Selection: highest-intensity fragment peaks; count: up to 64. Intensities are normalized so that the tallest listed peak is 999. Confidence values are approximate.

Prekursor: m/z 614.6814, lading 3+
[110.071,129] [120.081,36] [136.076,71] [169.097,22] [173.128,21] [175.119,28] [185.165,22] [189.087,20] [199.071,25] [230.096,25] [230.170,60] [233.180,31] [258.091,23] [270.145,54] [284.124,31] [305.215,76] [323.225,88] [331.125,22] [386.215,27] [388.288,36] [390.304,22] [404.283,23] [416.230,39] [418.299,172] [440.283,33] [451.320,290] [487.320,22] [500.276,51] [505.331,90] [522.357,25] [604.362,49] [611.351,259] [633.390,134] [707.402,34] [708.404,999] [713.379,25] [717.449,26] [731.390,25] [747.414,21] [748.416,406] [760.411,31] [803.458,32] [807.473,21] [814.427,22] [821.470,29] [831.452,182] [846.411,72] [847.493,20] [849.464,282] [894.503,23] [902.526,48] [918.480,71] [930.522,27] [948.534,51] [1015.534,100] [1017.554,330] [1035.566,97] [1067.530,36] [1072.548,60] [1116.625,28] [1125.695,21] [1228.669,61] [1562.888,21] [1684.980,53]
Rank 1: [+304.2071]-LSQDTVSVPC[+57.0215]K[+304.2071]
Confidence: 0.99
PTMs: a TMTpro tag on the N-terminus, carbamidomethylation on C10 and a TMTpro tag on K11
Elemental formula: C67[13C]14H138N16[15N]4O25S
Calculated monoisotopic mass: 1841.0214 Da
Backbone bonds with an ion: 10 of 10
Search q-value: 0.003
Protein match: Cathepsin D (Ctsd, P24268)
Species: Rattus norvegicus
Precursor neutral mass: 1841.022 Da
Peptide ends: one end was not made by the enzyme
Order not fixed by the main ion series: none
Matched peaks: 230.096 (int PC[+57.0215]-CO); 258.091 (int PC[+57.0215]); 305.215 (intact tag); 331.125 (int SQD); 390.304 (a1); 418.299 (b1); 451.320 (y1); 487.320 (b2-H2O); 505.331 (b2); 611.351 (y2); 633.390 (b3); 708.404 (y3); 731.390 (b4-NH3); 748.416 (b4); 807.473 (y4); 821.470 (a5); 831.452 (b5-H2O); 849.464 (b5); 894.503 (y5); 930.522 (b6-H2O); 948.534 (b6); 1017.554 (b7-H2O); 1035.566 (b7); 1116.625 (b8-H2O)

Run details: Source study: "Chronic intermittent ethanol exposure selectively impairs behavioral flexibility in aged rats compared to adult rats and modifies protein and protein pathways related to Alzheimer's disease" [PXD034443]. The analysed material came from Rattus norvegicus. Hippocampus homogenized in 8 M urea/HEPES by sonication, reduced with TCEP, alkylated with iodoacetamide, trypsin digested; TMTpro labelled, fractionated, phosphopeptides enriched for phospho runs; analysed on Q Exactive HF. Digested with trypsin. The peptides were measured on Q Exactive HF.